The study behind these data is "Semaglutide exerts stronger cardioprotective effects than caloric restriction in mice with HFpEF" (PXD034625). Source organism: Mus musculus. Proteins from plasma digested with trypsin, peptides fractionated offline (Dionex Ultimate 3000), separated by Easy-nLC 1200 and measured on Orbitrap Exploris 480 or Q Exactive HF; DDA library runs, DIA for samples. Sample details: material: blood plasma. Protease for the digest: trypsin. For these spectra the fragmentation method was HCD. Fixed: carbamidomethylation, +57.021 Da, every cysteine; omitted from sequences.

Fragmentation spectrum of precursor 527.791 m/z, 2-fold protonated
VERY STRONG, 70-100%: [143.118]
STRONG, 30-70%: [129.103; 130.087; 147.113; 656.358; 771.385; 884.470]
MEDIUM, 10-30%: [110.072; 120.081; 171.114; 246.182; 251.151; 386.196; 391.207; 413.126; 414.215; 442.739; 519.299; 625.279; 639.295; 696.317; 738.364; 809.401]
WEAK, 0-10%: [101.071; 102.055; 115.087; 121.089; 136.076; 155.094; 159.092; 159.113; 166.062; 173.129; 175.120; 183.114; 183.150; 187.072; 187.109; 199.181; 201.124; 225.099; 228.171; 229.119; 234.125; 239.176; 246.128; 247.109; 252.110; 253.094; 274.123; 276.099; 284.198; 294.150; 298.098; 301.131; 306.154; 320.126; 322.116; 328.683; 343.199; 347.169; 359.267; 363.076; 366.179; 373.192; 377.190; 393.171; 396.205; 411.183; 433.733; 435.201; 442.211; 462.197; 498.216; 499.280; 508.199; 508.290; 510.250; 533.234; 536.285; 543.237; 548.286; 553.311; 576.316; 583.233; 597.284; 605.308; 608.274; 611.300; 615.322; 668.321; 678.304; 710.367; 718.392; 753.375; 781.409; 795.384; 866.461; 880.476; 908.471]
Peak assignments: 147.113 y1; 246.182 y2; 359.267 y3; 519.299 y4; 656.358 y5; 328.683 y5²⁺; 771.385 y6; 386.196 y6²⁺; 884.470 y7; 442.739 y7²⁺; 499.280 y8²⁺; 171.114 b2; 284.198 b3; 536.285 b5; 696.317 b6; 809.401 b7; 908.471 b8; 129.103 y1-H2O; 130.087 y1-NH3; 228.171 y2-H2O; 678.304 b6-H2O; 143.118 a2; 508.290 a5; 668.321 a6; 781.409 a7; 880.476 a8; 201.124 internal-IN[Deamidated]-CO; 225.099 internal-N[Deamidated]H-CO; 229.119 internal-IN[Deamidated]; 246.128 internal-CI-CO; 253.094 internal-N[Deamidated]H; 274.123 internal-CI; 298.098 internal-HC; 366.179 internal-IN[Deamidated]H; 373.192 internal-CIV; 411.183 internal-HCI; 413.126 internal-N[Deamidated]HC; 510.250 internal-HCIV; 110.072 imm. H
Peptide call: GLIN[Deamidated]HCIVK
Estimated confidence: very strong, 99%
Also possible: none
PTMs: deamidation on N4; Calculated monoisotopic mass: 1053.5641 Da; Intensity explained: 70%; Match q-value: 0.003; Protein: Protein Z-dependent protease inhibitor (Serpina10, Q8R121); Taxon: Mus musculus; Order not shown by the fragments: none